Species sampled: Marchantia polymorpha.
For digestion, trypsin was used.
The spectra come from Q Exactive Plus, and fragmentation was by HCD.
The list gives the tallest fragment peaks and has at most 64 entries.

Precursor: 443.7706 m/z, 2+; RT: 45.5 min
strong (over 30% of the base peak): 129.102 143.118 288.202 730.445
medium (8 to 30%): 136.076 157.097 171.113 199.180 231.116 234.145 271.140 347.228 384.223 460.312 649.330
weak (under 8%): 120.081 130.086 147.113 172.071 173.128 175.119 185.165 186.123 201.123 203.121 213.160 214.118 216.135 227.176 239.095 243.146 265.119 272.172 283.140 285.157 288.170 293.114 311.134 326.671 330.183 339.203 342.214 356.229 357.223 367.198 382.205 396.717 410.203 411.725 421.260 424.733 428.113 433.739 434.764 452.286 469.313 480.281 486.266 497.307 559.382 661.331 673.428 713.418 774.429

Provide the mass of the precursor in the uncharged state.
M = (m/z − 1.00728) × 2 = 885.527 Da.

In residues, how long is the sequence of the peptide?
9 residues long.

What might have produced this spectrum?
  GVGNVLISK, 99%

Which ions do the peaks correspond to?
129.102 = a2 | 130.086 = y1-17 | 147.113 = y1 | 157.097 = b2 | 172.071 = int(GN) | 173.128 = int(IS-28) | 185.165 = int(VL-28) | 186.123 = a3 | 199.180 = int(LI-28) | 201.123 = int(IS) | 213.160 = int(VL) | 214.118 = b3 | 216.135 = y2-18 | 227.176 = int(LI) | 234.145 = y2 | 271.140 = int(VGN) | 311.134 = b4-17 | 347.228 = y3 | 384.223 = int(GNVL) | 410.203 = b5-17 | 434.764 = p-18(2+) | 460.312 = y4 | 559.382 = y5 | 673.428 = y6 | 713.418 = y7-17 | 730.445 = y7

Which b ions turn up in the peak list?
b2 and b3.

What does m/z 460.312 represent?
The identity of the m/z 460.312 peak is y4: the last 4 residues (LISK), charge 1+.

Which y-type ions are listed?
y1, y2, y3, y4, y5, y6 and y7.

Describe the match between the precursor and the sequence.
With a calculated m/z of 443.7715, the error comes to -1.9 ppm.